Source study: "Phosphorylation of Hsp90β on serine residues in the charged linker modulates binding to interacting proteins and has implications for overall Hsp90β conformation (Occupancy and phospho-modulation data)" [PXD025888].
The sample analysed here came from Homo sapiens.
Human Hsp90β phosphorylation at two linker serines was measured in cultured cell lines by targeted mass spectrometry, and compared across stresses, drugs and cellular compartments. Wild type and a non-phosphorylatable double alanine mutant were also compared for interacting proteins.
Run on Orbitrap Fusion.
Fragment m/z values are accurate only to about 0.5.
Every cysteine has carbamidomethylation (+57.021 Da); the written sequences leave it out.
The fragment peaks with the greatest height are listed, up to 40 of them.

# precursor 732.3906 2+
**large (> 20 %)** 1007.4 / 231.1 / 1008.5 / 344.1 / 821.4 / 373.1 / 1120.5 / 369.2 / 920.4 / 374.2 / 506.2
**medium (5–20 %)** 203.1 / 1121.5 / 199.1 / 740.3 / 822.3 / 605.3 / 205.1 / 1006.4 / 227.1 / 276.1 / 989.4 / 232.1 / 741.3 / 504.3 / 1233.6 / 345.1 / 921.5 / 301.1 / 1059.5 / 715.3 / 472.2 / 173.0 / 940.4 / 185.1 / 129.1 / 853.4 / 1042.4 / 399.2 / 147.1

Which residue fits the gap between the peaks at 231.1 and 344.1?
The gap comes to 113.0. The residue that fits is leucine or isoleucine (L/I), residue mass 113.1.

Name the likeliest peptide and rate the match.
1) TELISVSEVHPSR(+10) (0.99)

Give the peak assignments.
1007.4 = y9; 231.1 = b2; 1008.5 = y9 isotope; 344.1 = b3; 821.4 = y7; 1120.5 = y10; 369.2 = y3; 920.4 = y8; 506.2 = y4; 203.1 = a2; 1121.5 = y10 isotope; 822.3 = y7 isotope; 605.3 = y5; 989.4 = y9-H2O; 504.3 = y9++; 1233.6 = y11; 921.5 = y8 isotope; 940.4 = b9-H2O; 185.1 = y1

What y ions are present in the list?
y1, y3, y4, y5, y7, y8, y9, y10 and y11.

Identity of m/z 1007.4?
The signal at m/z 1007.4 corresponds to y9, namely the last 9 residues (SVSEVHPSR), charge 1+.

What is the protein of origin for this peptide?
Signal transducer and activator of transcription 1-alpha/beta (STAT1, P42224), residues 704 to 716.

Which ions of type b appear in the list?
b2 and b3.